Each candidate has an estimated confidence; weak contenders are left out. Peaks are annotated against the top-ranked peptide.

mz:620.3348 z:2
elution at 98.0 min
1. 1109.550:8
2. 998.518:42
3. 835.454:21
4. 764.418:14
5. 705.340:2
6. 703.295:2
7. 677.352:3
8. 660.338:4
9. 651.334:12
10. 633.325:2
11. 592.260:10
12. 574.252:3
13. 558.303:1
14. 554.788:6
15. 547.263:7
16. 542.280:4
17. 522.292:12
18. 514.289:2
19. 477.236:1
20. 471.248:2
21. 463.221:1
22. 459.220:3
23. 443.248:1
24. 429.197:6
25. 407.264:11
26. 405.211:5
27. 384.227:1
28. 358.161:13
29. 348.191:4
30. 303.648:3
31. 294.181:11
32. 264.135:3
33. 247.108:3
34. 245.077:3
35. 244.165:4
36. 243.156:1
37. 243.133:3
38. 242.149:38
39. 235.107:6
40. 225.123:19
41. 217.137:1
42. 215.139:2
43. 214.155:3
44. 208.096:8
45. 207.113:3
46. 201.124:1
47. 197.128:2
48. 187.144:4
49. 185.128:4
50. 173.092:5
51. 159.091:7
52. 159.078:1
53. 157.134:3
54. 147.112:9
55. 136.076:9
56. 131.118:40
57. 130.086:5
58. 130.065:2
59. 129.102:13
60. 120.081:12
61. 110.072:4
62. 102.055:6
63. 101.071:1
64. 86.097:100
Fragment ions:
86.097	imm. L/I
998.518	y8+
242.149	b2+
835.454	y7+
225.123	b2-NH3+
764.418	y6+
129.102	y1-H2O+
358.161	int. LED
120.081	imm. F
522.292	y4+
651.334	y5+
294.181	y2+
407.264	y3+
147.112	y1+
136.076	imm. Y
1109.550	y9-NH3+
429.197	int. ALED
235.107	int. YA
554.788	y9-H2O++
102.055	imm. E
405.211	b3+
130.086	y1-NH3+
185.128	int. AL
348.191	int. YAL
207.113	int. YA-CO
459.220	b4-NH3+
214.155	a2+
157.134	int. AL-CO
245.077	int. ED
243.133	int. LE
471.248	int. LEDL
633.325	y5-H2O+
215.139	int. LE-CO
101.071	imm. Q
477.236	int. YALE
Call: LQYALEDLFK - 99%
PTMs: none
Formula: C59H90N12O17
Theoretical neutral mass: 1238.6547 Da
Precursor error: +0.3 ppm
Share of listed intensity explained: 76%
Source protein: Glutamate synthase large subunit (gltB, A0AAX1K0V6)
Neutral mass: 1238.655 Da
Order not fixed by the main ion series: L1-Q2

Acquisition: The sample was taken from Streptococcus mutans serotype C. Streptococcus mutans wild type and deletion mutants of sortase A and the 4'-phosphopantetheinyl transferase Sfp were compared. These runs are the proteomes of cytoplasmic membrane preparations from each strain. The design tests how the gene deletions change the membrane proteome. The sample: material: cytoplasmic membrane; medium: Terleckyj defined medium; genotype: srtA deletion. The enzyme used for digestion was trypsin. MS instrument: Q Exactive HF.